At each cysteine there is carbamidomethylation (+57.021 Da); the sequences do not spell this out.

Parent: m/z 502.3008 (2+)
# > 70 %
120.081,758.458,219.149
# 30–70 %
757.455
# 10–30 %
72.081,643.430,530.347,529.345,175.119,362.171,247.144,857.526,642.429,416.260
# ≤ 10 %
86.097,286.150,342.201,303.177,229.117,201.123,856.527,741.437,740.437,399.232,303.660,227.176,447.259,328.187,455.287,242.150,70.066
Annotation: 72.081 Imm-V, 86.097 Imm-L/I, 120.081 Imm-F, 175.119 y1, 201.123 int DL-CO, 219.149 a2, 227.176 int LL, 229.117 int DL, 242.150 int LQ, 247.144 b2, 286.150 y2-NH3, 303.177 y2, 328.187 int VDL, 342.201 int DLL, 362.171 b3, 399.232 y3-NH3, 416.260 y3, 455.287 int DLLL, 529.345 y4, 642.429 y5, 757.455 y6, 856.527 y7
Possible peptides: {"FVDLLLQR": 0.99}
Modified residues: none
Calculated mass: 1002.5862 Da
Bonds covered: 7 of 7
Precursor neutral mass: 1002.587 Da
Order not shown by the fragments: none

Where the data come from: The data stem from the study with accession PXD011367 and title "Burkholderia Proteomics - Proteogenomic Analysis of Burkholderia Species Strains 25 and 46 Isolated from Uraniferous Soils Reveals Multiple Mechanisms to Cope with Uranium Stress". Sample species: Burkholderia sp. H5.7(2011). Conditions of this sample: strain: SRS-46; genome: SAMN08567954; material: cells; treatment: untreated (no uranium); dose: 0 µM uranium; time: 1 day; medium: 4 M medium with 0.04% yeast extract. The digest was prepared with trypsin. The peptides were measured on Q Exactive.